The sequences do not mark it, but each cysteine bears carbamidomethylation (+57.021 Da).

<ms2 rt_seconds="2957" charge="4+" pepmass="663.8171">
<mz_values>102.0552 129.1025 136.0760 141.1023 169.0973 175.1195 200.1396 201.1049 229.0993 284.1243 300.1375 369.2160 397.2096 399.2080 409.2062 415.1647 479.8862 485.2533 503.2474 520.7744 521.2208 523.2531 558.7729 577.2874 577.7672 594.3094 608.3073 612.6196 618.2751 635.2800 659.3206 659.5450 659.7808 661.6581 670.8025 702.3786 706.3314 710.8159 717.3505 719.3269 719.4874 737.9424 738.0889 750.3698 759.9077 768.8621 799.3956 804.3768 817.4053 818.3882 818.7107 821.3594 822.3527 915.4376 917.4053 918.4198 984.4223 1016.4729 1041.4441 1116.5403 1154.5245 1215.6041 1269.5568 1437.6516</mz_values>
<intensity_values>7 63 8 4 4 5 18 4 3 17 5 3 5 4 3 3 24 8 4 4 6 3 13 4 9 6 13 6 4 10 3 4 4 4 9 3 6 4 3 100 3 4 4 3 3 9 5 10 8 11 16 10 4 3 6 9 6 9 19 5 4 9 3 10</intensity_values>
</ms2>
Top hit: AKTSDAKDPMAVPADLGYDENCKR
How sure: 99%
Mods: only the fixed ones
Elemental formula: C110H178N32O40S2
Precursor error: +2.8 ppm
Explained intensity: 70%
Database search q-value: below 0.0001
Ion assignments:
719.3269,y12^2
479.8862,y12^3
1041.4441,y8
200.1396,b2
284.1243,internal PAD
608.3073,b12^2
558.7729,b11^2
804.3768,y14^2
635.2800,y10^2
1437.6516,y12
821.3594,y6
1215.6041,b12
670.8025,y11^2
768.8621,y13^2
918.4198,y16^2
577.7672,y9^2
817.4053,b8
136.0760,immonium Y
102.0552,immonium E
706.3314,y5
521.2208,y8^2
984.4223,y7
612.6196,y16^3
1116.5403,b11
799.3956,b8-H2O
300.1375,internal PMA
175.1195,y1
397.2096,internal PADL
1154.5245,y9
503.2474,b5
201.1049,internal PM-CO
141.1023,internal PA-CO
399.2080,internal PMAV
577.2874,y4
710.8159,y12-NH3^2
169.0973,internal PA
523.2531,b10^2
1269.5568,y10
229.0993,internal PM
409.2062,b8^2
415.1647,internal DPMA
702.3786,b7

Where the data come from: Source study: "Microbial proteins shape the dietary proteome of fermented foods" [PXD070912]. Experimental condition: material: tempeh; extract: SDS lysate, S-Trap tryptic peptides. The protein sample was treated with trypsin for digestion. How were the spectra acquired? On Orbitrap Exploris 480, using HCD.